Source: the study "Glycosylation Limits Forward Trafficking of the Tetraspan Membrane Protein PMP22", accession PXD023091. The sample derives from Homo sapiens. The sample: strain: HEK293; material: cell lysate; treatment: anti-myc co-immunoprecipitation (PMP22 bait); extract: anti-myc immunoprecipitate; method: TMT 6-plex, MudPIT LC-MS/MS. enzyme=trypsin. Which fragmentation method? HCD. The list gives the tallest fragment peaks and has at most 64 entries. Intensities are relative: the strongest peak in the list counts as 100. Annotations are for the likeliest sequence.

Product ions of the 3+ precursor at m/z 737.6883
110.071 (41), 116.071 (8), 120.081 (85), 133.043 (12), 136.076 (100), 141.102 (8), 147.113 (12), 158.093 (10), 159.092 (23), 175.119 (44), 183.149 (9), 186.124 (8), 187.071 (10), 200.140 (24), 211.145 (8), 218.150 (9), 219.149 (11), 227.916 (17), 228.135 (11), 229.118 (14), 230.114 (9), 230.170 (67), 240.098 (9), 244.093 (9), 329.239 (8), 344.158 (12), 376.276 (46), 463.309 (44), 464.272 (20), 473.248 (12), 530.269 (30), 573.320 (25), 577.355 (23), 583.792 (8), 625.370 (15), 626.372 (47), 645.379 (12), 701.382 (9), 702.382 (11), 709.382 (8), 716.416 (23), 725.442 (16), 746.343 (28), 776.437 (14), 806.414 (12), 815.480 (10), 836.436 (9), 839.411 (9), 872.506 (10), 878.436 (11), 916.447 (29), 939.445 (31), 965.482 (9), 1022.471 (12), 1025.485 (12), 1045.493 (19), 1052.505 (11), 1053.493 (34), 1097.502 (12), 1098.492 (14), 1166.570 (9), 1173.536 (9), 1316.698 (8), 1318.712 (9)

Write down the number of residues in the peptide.
The peptide has 18 residues.

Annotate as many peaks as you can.
imm(F)	120.081
imm(C(cam))	133.043
y1-NH3	158.093
y1	175.119
intact tag	230.170
b2	464.272
y4	473.248
y5	530.269
b3	577.355
y7	746.343
b5-H2O	806.414
y9	916.447
b6	939.445
y10	1045.493
b7	1053.493
b8	1166.570

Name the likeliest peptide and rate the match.
[TMT6plex]-FSLC[Carbamidomethyl]SDNLEGISEGPSNR 99%

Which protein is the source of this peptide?
GTPase-activating protein and VPS9 domain-containing protein 1 (GAPVD1, Q14C86), residues 565 to 582.

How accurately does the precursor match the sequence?
The m/z should be 737.6898 in theory, so the error is -2.1 ppm.

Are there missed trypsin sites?
No missed cleavages.

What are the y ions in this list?
y1, y4, y5, y7, y9 and y10.